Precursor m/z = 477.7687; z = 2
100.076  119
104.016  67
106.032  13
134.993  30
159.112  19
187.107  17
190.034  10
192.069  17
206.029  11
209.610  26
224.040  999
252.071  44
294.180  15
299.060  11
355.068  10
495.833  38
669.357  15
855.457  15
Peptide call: VSVFDIFK (confidence 90%)
Chemical formula: C47H71N9O12; Calculated mass: 953.5222 Da; Bond coverage: 4 of 7; Precursor neutral mass: 953.523 Da; Residues the ladder does not order: F4-I6, F7-K8
Fragment matches:
* 159.11 = a2
* 187.11 = b2
* 294.18 = y2
* 669.36 = y5
* 855.46 = y7

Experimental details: The digesting enzyme was trypsin. These spectra were measured on Q Exactive HF.